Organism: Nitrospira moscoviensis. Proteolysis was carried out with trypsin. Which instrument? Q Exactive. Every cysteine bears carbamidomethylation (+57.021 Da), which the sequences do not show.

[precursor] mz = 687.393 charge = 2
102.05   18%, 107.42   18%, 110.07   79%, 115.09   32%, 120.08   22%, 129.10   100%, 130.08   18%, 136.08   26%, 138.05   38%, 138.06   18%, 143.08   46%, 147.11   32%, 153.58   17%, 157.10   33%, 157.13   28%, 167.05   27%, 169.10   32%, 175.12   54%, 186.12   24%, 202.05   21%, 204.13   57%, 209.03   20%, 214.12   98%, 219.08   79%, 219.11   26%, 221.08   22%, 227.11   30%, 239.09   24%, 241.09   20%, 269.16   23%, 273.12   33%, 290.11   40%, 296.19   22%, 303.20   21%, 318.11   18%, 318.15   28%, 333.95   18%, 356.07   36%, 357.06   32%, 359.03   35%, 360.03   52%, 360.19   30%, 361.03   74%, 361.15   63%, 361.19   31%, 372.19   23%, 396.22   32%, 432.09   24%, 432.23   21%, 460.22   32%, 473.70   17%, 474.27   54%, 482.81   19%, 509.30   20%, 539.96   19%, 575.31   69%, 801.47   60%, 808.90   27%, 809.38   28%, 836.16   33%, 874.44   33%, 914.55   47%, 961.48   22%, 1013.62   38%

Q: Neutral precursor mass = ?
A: 1372.771 Da [(m/z − 1.00728) × 2].

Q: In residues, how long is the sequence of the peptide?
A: Number of residues: 14.

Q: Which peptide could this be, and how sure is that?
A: {"AAAM(+15.99)VLIITGNVGK": "99%"}

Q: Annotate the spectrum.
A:
ion	m/z
y1	147.11
y2	204.13
y3	303.20
y5	474.27
y6	575.31
y8	801.47
y9	914.55
y10	1013.62
b2	143.08
b3	214.12
b4	361.15
b5	460.22
y1-H2O	129.10
y1-NH3	130.08
b5-CH4SO	396.22
b6-CH4SO	509.30
a2	115.09
a3	186.12
a5	432.23
internal TGN	273.12
internal AAM(+15.99)	290.11
internal AM(+15.99)V	318.15
internal M(+15.99)VL	360.19
internal TGNV	372.19

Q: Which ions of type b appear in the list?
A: b2, b3, b4 and b5.

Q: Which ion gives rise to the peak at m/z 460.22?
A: You are looking at b5 at m/z 460.22, which corresponds to the first 5 residues (AAAMV), charge 1+.